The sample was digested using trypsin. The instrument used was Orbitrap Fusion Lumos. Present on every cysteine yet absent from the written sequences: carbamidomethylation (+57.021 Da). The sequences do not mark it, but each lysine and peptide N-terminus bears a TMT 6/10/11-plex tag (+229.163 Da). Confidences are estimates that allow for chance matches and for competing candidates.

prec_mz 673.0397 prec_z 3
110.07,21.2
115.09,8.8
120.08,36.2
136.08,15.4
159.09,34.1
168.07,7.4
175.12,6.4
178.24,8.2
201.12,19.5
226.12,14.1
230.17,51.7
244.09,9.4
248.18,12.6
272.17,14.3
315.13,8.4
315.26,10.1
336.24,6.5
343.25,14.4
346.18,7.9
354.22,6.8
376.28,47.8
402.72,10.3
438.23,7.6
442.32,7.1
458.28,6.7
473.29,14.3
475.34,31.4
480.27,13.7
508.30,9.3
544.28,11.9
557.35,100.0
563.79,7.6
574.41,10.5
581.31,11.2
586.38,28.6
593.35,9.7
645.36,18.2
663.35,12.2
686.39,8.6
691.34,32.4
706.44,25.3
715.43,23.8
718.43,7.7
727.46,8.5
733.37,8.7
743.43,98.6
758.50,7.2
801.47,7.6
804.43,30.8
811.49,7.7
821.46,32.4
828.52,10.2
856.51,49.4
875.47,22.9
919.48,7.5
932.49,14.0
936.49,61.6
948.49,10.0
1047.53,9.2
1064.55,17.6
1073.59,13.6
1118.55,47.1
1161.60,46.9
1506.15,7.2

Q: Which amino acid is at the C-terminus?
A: Arginine, R.

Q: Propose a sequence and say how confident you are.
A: IVDWLPQN(+0.98)DLLAHPR
Estimated probability: 99%

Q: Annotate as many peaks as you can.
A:
175.12: y1
272.17: y2
480.27: y4
593.35: y5
706.44: y6
821.46: y7
936.49: y8
1064.55: y9
1161.60: y10
581.31: y10^2+
343.25: b1
442.32: b2
557.35: b3
743.43: b4
856.51: b5
804.43: y7-NH3
1047.53: y9-NH3
315.26: a1
715.43: a4
828.52: a5
226.12: internal-PQ
244.09: internal-QN(+0.98)
110.07: imm H
159.09: imm W
230.17: cleaved tag

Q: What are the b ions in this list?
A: b1, b2, b3, b4 and b5.

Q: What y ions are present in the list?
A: y1, y2, y4, y5, y6, y7, y8, y9 and y10.